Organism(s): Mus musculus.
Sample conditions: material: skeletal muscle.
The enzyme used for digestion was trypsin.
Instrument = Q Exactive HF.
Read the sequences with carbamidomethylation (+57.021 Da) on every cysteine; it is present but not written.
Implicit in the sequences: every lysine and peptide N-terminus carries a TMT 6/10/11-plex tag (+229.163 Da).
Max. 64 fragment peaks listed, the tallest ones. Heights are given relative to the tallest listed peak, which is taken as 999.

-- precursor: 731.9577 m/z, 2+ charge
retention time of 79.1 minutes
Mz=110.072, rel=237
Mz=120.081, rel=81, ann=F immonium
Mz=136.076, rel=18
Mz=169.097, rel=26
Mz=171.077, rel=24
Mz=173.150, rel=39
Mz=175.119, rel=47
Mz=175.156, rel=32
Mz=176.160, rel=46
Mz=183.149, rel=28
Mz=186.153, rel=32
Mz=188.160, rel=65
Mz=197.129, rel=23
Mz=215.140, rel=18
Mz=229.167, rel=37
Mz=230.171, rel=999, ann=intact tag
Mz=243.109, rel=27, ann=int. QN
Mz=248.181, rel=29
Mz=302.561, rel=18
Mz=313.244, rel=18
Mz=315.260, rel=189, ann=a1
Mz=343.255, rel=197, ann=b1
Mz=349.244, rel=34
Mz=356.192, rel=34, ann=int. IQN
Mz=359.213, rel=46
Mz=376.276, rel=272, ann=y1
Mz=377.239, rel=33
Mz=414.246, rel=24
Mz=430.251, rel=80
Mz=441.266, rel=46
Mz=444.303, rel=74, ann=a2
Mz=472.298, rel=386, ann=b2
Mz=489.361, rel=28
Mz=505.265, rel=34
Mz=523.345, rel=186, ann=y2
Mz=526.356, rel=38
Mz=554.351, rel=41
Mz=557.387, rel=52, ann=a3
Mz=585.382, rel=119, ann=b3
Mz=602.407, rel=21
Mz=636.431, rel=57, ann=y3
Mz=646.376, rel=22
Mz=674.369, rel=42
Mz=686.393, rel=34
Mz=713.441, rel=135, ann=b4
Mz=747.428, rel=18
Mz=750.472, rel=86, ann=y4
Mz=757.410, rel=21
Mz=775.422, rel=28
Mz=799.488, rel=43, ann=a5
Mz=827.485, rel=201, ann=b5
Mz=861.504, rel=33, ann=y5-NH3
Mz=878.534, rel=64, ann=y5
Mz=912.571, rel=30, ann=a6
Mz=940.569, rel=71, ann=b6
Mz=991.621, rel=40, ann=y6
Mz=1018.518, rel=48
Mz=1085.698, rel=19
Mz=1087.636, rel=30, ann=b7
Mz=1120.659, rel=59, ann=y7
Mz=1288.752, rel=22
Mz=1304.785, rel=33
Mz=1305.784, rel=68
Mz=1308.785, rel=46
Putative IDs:
* IEIQNIFK	0.99
Modified residues: only the fixed ones | Formula: C63[13C]8H117N13[15N]2O17 | Backbone bonds with an ion: 7 of 7 | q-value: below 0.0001 | Species: Mus musculus